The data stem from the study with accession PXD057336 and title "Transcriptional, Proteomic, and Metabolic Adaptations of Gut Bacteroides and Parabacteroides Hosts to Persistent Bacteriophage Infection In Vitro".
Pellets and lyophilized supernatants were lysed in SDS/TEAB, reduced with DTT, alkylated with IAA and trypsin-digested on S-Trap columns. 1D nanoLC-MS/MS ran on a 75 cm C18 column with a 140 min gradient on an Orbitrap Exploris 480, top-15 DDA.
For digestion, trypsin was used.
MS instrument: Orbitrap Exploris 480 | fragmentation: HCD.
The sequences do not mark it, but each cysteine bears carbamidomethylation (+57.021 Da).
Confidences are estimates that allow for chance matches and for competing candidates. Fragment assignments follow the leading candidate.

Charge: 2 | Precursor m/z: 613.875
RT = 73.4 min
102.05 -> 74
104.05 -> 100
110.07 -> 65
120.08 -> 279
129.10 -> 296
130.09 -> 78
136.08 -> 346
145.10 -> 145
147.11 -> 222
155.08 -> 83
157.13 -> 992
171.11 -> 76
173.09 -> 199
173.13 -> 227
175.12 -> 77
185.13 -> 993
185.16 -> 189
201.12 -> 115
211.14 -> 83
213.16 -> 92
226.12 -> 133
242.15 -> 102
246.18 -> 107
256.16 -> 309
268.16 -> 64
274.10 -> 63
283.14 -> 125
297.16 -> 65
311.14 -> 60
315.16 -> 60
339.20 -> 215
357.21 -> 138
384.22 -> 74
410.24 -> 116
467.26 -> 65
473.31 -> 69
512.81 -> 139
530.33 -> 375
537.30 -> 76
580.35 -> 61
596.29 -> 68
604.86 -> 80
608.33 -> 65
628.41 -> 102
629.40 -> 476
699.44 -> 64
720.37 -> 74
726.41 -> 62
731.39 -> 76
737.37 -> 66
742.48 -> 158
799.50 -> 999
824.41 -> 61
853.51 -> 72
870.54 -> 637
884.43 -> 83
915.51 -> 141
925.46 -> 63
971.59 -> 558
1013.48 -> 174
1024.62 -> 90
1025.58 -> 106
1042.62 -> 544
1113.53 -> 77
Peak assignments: 147.11 y1 | 246.18 y2 | 473.31 y4 | 530.33 y5 | 629.40 y6 | 742.48 y7 | 799.50 y8 | 870.54 y9 | 971.59 y10 | 1042.62 y11 | 185.13 b2 | 256.16 b3 | 357.21 b4 | 129.10 y1-H2O | 130.09 y1-NH3 | 853.51 y9-NH3 | 1024.62 y11-H2O | 512.81 y11-H2O++ | 339.20 b4-H2O | 410.24 b5-H2O | 467.26 b6-H2O | 580.35 b7-H2O | 157.13 a2 | 145.10 AT-CO internal | 155.08 AT-H2O internal | 171.11 GL internal | 173.09 AT internal | 213.16 LV internal | 242.15 AGL internal | 384.22 LVGN internal
Proposed peptides:
  ALATAGLVGNIVK (prob. 99%)
Mods: none | Elemental formula: C55H99N15O16 | Matched intensity: 70% | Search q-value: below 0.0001 | Measured neutral mass: 1225.735 Da | Order not shown by the fragments: A1-L2, N10-I11